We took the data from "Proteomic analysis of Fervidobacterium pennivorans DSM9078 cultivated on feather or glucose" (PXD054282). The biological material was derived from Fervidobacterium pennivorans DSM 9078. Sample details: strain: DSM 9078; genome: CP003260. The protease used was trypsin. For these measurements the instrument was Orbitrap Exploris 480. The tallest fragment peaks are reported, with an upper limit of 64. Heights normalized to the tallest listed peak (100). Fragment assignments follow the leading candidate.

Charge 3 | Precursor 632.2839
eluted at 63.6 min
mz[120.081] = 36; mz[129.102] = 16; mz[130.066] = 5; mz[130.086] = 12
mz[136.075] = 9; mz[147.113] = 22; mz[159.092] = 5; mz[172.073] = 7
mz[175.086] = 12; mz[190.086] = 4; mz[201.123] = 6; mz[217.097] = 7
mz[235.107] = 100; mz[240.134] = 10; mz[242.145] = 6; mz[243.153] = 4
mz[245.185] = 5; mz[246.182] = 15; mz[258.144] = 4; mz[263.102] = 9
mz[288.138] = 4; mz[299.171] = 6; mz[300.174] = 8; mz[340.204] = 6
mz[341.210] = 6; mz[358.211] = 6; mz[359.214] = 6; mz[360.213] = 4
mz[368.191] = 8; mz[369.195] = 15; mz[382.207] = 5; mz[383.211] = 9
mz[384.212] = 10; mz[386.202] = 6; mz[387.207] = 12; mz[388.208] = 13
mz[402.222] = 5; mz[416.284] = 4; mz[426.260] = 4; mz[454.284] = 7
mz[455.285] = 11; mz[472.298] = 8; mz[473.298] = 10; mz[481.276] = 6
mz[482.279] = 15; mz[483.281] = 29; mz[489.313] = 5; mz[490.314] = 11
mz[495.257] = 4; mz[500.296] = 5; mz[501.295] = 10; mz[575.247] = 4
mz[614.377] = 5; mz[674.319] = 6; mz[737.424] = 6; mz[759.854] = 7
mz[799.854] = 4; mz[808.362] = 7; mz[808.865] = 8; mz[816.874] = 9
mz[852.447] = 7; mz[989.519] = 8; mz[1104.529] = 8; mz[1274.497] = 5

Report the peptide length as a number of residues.
Residue count: 17.

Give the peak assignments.
y_1 +K: 147.113
y_2 +V: 246.182
y_4 +GL: 416.284
y_7 +TGY: 737.424
y_8 +D: 852.447
y_9 +H: 989.519
y_9²⁺: 495.257
y_10 +D: 1104.529
y_12²⁺ +GW: 674.319
y_14²⁺ +GN: 759.854
y_15²⁺ +N: 816.874
b_2 +DF: 263.102
y_1-H2O: 129.102
y_1-NH3: 130.086
y_7-H2O²⁺: 360.213
y_15-NH3²⁺: 808.362
a_2: 235.107
NG internal: 172.073
imm(F): 120.081
imm(Y): 136.075
imm(W): 159.092
y_15-NH3²⁺ M+1: 808.865

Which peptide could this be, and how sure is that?
1) DFNGNGWDHDTGYGLVK (near certain, 99%)